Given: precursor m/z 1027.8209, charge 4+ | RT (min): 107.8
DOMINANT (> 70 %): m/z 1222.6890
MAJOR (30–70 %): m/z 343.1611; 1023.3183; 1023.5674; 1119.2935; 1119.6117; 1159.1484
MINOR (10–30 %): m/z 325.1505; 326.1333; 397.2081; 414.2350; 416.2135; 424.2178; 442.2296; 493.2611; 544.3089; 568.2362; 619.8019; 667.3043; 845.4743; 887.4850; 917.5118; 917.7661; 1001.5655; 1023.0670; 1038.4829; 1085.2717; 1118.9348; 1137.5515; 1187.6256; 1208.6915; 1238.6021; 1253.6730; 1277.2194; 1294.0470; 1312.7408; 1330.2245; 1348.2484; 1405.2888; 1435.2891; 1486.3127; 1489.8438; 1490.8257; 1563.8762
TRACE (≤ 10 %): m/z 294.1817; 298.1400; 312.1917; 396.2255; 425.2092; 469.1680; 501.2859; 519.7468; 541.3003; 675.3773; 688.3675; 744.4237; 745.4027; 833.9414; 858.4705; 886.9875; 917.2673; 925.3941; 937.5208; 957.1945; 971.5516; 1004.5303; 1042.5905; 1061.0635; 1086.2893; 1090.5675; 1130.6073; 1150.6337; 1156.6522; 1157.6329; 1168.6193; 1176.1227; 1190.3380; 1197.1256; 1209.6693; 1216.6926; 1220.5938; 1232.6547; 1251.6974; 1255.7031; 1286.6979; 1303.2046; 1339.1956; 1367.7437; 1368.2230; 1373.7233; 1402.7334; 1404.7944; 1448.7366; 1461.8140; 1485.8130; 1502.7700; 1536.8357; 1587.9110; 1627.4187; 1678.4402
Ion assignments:
internal PTL-H2O: 294.1817
internal PTL: 312.1917
b3-H2O: 325.1505
b3-NH3: 326.1333
b3: 343.1611
a4: 414.2350
b4-H2O: 424.2178
b4-NH3: 425.2092
b4: 442.2296
y5: 493.2611
internal PTLTGA: 541.3003
b18-H2O++: 886.9875
b18-NH3++: 887.4850
p-H2O++++: 1023.0670
p-NH3++++: 1023.3183
p-NH3++++ 13C: 1023.5674
y30+++: 1042.5905
y32+++: 1085.2717
y22-NH3++: 1150.6337
y34+++: 1156.6522
y22++: 1159.1484
b12-H2O: 1168.6193
y35+++: 1190.3380
y23++: 1208.6915
y36+++: 1222.6890
y37+++: 1255.7031
y24++: 1277.2194
y38+++: 1294.0470
y25++: 1312.7408
b26++: 1348.2484
y27++: 1404.7944
y27++ 13C: 1405.2888
y29++: 1489.8438
b16-H2O: 1536.8357
y32++: 1627.4187
Matches: {"QVDVPTLTGAFGILAAHVPTLQVLRPGLVVVHAEDGTTSK as its M+1 isotope": "90%"}
Calculated mass: 4106.2528 Da | Protein match: ATP synthase F(1) complex subunit delta, mitochondrial (ATP5F1D, P30049) | Protein positions: 57-96 | Order not fixed by the main ion series: Q1-V2, L7-T8, G9-A10, G12-I13, L14-A15, P19-P26, G27-D35, G36-K40

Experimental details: Origin (species): Homo sapiens. The sample was digested using trypsin. Fragmentation = HCD.